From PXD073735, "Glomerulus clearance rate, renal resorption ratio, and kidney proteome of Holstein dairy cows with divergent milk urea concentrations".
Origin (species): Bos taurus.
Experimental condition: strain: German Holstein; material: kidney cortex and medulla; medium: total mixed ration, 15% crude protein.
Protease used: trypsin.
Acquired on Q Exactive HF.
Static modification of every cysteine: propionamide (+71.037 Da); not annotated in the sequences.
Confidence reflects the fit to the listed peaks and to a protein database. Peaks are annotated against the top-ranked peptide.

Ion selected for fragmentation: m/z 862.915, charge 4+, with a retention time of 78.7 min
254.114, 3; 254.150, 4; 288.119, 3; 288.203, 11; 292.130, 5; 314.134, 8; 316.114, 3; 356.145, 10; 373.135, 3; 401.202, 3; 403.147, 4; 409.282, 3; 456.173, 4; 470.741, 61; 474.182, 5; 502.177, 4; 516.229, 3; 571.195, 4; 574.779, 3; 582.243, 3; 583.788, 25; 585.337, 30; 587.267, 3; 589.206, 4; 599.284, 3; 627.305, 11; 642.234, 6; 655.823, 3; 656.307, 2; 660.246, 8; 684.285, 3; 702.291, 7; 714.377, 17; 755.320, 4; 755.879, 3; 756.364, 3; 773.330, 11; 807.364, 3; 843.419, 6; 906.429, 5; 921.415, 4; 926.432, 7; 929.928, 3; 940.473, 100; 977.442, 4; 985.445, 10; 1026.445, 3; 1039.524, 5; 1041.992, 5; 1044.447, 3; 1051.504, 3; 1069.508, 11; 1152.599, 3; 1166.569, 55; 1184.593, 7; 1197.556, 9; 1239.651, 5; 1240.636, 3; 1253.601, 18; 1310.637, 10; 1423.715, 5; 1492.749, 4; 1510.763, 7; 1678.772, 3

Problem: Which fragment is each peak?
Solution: 288.203 [y(2) +LR]; 585.337 [y(5) +PAE]; 714.377 [y(6) +E]; 843.419 [y(7) +E]; 940.473 [y(8) +P]; 470.741 [y(8)^2]; 1069.508 [y(9) +E]; 1166.569 [y(10) +P]; 583.788 [y(10)^2]; 1253.601 [y(11) +S]; 627.305 [y(11)^2]; 401.202 [b(4)]; 516.229 [b(5) +D]; 587.267 [b(6) +A]; 702.291 [b(7) +D]; 773.330 [b(8) +A]; 1044.447 [b(11) +PSS]; 921.415 [b(18)^2]; 985.445 [b(19)^2 +Q]; 1041.992 [b(20)^2 +L]; 1051.504 [y(9)-H2O]; 574.779 [y(10)-H2O^2]; 254.150 [b(3)-H2O]; 684.285 [b(7)-H2O]; 755.320 [b(8)-H2O]; 1026.445 [b(11)-H2O]; 288.119 [SAE internal]; 292.130 [YQ internal]; 314.134 [SPE internal]; 316.114 [AED internal]; 356.145 [EPE internal]; 373.135 [DADA internal]; 403.147 [SAED internal]; 582.243 [PEPEE internal]

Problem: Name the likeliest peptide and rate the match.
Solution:
1. ISAEDADAPSSPN[Deamidated]SHVVYQLLSPEPEEPAELR [85%]
2. anything else [15%]

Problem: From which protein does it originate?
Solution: Cadherin-16 (CDH16, Q5E9G7), residues 358 to 389.

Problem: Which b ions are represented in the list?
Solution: b4, b5, b6, b7, b8, b11, b18, b19 and b20.